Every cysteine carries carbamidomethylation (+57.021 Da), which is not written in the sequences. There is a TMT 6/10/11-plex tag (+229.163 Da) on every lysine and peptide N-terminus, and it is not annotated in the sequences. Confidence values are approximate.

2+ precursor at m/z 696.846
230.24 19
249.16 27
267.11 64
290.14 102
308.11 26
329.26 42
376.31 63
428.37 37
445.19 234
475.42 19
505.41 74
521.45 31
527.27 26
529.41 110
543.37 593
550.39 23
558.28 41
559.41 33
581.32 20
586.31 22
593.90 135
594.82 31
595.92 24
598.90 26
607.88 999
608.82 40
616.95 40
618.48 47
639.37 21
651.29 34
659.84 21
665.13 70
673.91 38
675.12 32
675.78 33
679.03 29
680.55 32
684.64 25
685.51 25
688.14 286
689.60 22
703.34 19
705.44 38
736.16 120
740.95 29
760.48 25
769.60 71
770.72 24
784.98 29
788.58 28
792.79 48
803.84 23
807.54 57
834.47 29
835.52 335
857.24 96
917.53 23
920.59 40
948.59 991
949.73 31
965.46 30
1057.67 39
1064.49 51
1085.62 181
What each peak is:
290.14	y2-18
308.11	y2
329.26	b1
428.37	b2
445.19	y3
543.37	b7^2
558.28	y4
559.41	b3
607.88	b8^2
688.14	prec-18^2
807.54	a5
834.47	y6
835.52	b5
920.59	a6
948.59	b6
949.73	b6 iso1
965.46	y7
1057.67	a7
1064.49	y8
1085.62	b7
Candidates:
#1 VVMEFLHEC: 99%
Molecular formula: C59[13C]4H98N13[15N]O17S2
Calculated mass: 1391.6780 Da
Share of listed intensity explained: 70%
Backbone bonds with an ion: 7 of 8
Species: Homo sapiens
Observed mass: 1391.677 Da
Termini: one end was not made by the enzyme

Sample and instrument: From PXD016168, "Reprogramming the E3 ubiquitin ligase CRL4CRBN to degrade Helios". The sample was sourced from Homo sapiens. Sample details: run type: fraction series; strain: Jurkat; material: cells; health: T-cell acute lymphoblastic leukemia cell line; time: 4 hours; tmt channels: vehicle (DMSO) x3, ALV1 1 µM, ALV2 1 µM; fraction: 24. The peptides result from digestion with trypsin. Acquisition details: instrument Orbitrap Fusion Lumos, fragmentation CID. MS2 resolution: low (0.5 m/z tolerance).